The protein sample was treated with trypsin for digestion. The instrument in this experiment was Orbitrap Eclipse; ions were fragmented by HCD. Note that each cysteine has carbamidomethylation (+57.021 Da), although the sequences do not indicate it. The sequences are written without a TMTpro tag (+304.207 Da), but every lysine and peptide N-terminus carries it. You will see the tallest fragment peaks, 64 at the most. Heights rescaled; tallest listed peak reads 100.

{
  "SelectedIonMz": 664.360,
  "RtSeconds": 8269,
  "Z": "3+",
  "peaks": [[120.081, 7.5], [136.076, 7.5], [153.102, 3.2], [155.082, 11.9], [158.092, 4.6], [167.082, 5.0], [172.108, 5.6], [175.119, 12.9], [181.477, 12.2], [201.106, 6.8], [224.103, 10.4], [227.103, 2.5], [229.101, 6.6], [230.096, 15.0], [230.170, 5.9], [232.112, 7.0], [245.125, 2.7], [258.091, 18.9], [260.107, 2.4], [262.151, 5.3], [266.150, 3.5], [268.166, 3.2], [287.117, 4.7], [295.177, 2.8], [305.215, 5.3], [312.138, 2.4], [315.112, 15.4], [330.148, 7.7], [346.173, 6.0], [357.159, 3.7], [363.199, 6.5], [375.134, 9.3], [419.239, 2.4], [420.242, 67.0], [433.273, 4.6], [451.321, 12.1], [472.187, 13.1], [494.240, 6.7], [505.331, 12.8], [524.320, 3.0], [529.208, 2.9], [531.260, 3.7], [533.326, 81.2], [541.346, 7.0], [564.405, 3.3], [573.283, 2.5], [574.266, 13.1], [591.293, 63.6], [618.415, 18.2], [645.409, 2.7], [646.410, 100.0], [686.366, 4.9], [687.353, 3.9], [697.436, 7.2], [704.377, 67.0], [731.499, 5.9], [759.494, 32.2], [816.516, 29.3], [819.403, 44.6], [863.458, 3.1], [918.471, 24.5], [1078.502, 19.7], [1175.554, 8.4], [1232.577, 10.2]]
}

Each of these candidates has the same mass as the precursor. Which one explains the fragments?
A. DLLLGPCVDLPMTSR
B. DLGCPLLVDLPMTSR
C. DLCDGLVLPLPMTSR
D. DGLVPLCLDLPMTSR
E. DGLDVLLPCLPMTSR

Pick A, DLLLGPCVDLPMTSR. Tally of matched b and y ions: 16 for A, 10 for B, 8 for C, 8 for D and 7 for E.

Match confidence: 99%
Interpreted peaks:
155.082,internal-GP
158.092,y1-NH3
175.119,y1
201.106,internal-PM-CO
229.101,internal-PM
230.096,internal-PC-CO
232.112,internal-CV-CO
245.125,y2-NH3
258.091,internal-PC
260.107,internal-CV
262.151,y2
268.166,internal-LGP
305.215,tag ion
312.138,internal-PMT-H2O
315.112,internal-GPC
330.148,internal-PMT
346.173,y3-NH3
357.159,internal-PCV
363.199,y3
375.134,internal-CVD
420.242,b1
472.187,internal-PCVD
494.240,y4
505.331,a2
533.326,b2
573.283,y5-H2O
574.266,y5-NH3
591.293,y5
618.415,a3
646.410,b3
686.366,y6-H2O
687.353,y6-NH3
704.377,y6
731.499,a4
759.494,b4
816.516,b5
819.403,y7
918.471,y8
1078.502,y9
1175.554,y10
1232.577,y11